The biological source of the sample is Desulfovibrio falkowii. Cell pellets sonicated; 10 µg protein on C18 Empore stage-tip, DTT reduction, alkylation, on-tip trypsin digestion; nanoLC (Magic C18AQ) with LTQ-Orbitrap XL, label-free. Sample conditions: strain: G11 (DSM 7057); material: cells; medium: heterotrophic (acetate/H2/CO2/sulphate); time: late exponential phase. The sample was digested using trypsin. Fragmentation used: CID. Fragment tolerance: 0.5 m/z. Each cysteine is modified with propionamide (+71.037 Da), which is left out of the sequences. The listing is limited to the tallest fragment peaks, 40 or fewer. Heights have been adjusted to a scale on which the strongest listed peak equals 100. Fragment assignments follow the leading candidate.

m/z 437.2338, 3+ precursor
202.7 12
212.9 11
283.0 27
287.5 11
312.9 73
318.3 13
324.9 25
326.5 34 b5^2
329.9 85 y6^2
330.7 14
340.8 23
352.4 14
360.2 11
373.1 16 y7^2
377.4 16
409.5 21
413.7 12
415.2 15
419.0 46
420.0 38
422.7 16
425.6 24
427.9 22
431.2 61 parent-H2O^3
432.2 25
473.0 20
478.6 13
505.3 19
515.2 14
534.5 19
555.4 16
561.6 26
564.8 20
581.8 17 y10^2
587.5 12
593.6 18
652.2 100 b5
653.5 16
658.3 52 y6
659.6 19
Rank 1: FNRFSPDVSIK, probability 95%
PTMs: none; Formula: C60H92N16O17; Monoisotopic mass: 1308.6826 Da; Bond coverage: 3 of 10; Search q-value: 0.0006; From protein: Outer-membrane lipoprotein carrier protein (lolA, A0ABQ0E7J7); Protein positions: 186-196; Taxon: Desulfovibrio falkowii; Neutral mass: 1308.680 Da; Order not fixed by the main ion series: N2-F4, P6-K11